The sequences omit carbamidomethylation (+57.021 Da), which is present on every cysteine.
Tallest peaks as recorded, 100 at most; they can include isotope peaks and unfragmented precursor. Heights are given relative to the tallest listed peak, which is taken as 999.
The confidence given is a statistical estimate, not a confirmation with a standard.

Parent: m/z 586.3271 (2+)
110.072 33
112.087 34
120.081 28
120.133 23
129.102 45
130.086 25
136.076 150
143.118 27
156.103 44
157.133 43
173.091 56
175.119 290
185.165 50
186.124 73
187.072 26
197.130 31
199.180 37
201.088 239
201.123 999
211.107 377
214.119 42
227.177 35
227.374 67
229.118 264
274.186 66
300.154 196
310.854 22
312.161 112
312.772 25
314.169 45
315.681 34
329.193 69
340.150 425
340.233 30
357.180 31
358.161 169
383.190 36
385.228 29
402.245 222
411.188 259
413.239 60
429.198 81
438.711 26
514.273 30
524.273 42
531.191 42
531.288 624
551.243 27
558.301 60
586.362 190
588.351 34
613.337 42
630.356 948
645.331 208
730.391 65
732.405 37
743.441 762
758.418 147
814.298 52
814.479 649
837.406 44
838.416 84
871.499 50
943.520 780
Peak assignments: y1 = 175.119, y2 = 274.186, y5 = 630.356, y5^2 = 315.681, y6 = 743.441, y7 = 814.479, y8 = 943.520, b2 = 229.118, b3 = 358.161, b4 = 429.198, y5-NH3 = 613.337, b2-H2O = 211.107, b3-H2O = 340.150, b4-H2O = 411.188, b5-H2O = 524.273, a2 = 201.123, internal-EA-CO = 173.091, internal-NV-CO = 186.124, internal-EA = 201.088, internal-NV = 214.119, internal-IEA = 314.169, imm. R-NH3 = 112.087
ID: DIEALNKNVR
Estimated confidence: 98%
Also possible: none
Bonds covered: 6 of 9 | From protein: Aldo-keto reductase family 1 member D1 (AKR1D1, P51857) | Residues: 298-307 | Protein's organism: Homo sapiens
Likely interfering peptide: ADLLLSTQPGR, charge 2, m/z 585.83; its peaks: b2 = 187.072, b3 = 300.154, y3 = 329.193, b4 = 413.239, y5 = 558.301, y6 = 645.331, y7 = 758.418, y8 = 871.499

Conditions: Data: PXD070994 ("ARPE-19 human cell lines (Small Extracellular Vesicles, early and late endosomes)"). Source species: Homo sapiens. The sample: strain: ARPE-19; material: small extracellular vesicles. Protease: trypsin. MS/MS acquired on Q Exactive HF.